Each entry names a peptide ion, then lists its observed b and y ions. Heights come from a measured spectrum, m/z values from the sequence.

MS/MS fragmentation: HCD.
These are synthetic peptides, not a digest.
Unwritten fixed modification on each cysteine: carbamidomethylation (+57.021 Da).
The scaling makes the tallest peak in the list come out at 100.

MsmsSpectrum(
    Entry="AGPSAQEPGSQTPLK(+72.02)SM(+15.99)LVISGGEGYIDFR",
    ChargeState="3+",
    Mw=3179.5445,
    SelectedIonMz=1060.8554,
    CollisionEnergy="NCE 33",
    mz=[175.119,226.119,322.187,357.184,770.383,984.491,1084.549,1100.501,1141.570,1193.602,1206.092,1213.585,1234.602,1312.653,1321.638,1425.737],
    ab=[86,11,8,7,20,38,12,33,10,30,20,58,18,53,100,16],
    ion=["y1","b3","y2","y5++","y6","b19++","b21++","y10","b23++","y21++","b24++","y11","b25++","y12","b14","y13"]
)

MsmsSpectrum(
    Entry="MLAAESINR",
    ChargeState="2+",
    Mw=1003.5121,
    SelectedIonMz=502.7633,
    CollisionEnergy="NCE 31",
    mz=[175.119,245.132,289.162,316.169,402.246,437.243,489.278,603.281,618.321,689.358,716.365,760.395,830.408,873.479],
    ab=[15,40,4,21,5,1,21,1,20,36,1,100,1,14],
    ion=["y1","b2","y2","b3","y3","y8++","y4","b6","y5","y6","b7","y7","b8","y8"]
)

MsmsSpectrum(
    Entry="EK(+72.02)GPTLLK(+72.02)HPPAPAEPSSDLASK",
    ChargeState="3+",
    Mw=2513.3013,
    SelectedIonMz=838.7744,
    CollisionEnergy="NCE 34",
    mz=[147.113,234.145,305.182,330.166,387.187,402.709,418.266,551.275,683.846,707.357,752.376,804.410,852.434,908.976,933.452,965.518,991.515,1004.490,1064.568,1093.079,1101.542,1148.631,1269.632,1366.685,1503.744],
    ab=[16,24,17,26,14,4,20,16,51,11,13,54,12,19,15,10,12,6,12,33,45,5,27,100,8],
    ion=["y1","y2","y3","b2","b3","y8++","y4","y11++","y14++","y7","y15++","y8","y16++","y17++","y9","y18++","b18++","y10","y20++","y21++","y11","b9","y13","y14","y15"]
)

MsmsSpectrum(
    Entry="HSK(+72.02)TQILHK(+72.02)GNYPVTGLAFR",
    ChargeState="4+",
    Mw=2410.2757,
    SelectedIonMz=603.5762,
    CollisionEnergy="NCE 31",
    mz=[175.119,176.092,225.098,322.187,327.664,332.692,393.224,425.214,430.753,506.309,509.277,511.272,512.285,517.935,526.262,563.330,597.817,609.336,629.348,637.846,654.321,664.378,694.868,697.372,746.395,767.405,776.399,860.499,874.460,880.489,953.495,1023.562,1137.605,1137.616,1274.685],
    ab=[56,3,11,15,2,17,21,8,4,17,9,3,2,14,21,53,5,11,2,19,11,95,92,2,1,23,100,16,10,5,1,2,2,2,2],
    ion=["y1","b4+++","b2","y2","b5++","y6++","y3","b3","y8++","y4","b8++","y13+++","y9++","b12+++","b4","y5","y11++","b9++","y16+++","b10++","b5","y6","b11++","b18+++","b19+++","b6","b12++","y8","b14++","b7","b16++","y9","y10","y19++","b10"]
)

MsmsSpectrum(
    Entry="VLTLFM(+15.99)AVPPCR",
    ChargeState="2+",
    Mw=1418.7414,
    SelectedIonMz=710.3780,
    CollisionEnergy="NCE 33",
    mz=[175.119,213.160,314.207,427.292],
    ab=[100,68,62,14],
    ion=["y1","b2","b3","b4"]
)

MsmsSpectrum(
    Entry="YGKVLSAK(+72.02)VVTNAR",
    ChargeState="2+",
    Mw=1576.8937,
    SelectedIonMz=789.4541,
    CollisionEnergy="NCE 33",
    mz=[175.119,221.092,246.156,349.187,360.199,448.255,461.247,560.315,659.383,859.500,930.537],
    ab=[54,23,19,38,24,56,62,80,92,100,56],
    ion=["y1","b2","y2","b3","y3","b4","y4","y5","y6","y7","y8"]
)

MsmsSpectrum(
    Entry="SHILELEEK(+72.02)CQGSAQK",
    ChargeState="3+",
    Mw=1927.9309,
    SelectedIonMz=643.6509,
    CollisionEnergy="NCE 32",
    mz=[147.113,225.098,275.171,290.658,309.664,338.182,346.208,347.200,433.241,451.266,490.262,580.309,618.321,693.393,748.856,778.351,822.436,852.927,891.920,951.478,978.467,1151.594,1439.683],
    ab=[100,44,23,1,3,55,26,1,21,23,76,71,15,38,16,2,37,11,2,40,6,3,1],
    ion=["y1","b2","y2","b5++","y6++","b3","y3","b6++","y4","b4","y5","b5","y6","b6","b12++","y7","b7","y14++","b15++","b8","y8","b9","b11"]
)

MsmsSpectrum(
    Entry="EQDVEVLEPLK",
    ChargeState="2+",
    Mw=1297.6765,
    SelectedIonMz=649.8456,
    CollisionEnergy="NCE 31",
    mz=[147.113,258.108,260.197,300.192,357.250,373.135,486.292,599.376,601.246,698.445,700.315,827.487,926.556,1041.583,1152.578],
    ab=[54,15,11,2,100,6,20,18,3,33,1,73,20,38,2],
    ion=["y1","b2","y2","y5++","y3","b3","y4","y5","b5","y6","b6","y7","y8","y9","b10"]
)

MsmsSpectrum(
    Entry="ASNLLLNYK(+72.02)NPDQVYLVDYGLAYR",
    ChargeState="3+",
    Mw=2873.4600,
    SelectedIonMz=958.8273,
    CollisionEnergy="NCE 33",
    mz=[159.076,175.119,273.119,338.182,386.203,409.219,499.287,522.303,579.325,612.372,742.388,857.415,889.478,956.484,993.502,1069.568,1203.637,1232.631,1233.631,1331.699,1415.717,1459.758,1671.838],
    ab=[5,84,20,7,34,14,18,10,33,14,92,69,9,77,8,64,10,100,58,33,22,15,16],
    ion=["b2","y1","b3","y2","b4","y3","b5","y4","y5","b6","y6","y7","b8","y8","y16++","y9","b10","y10","b21++","y11","b12","y12","y14"]
)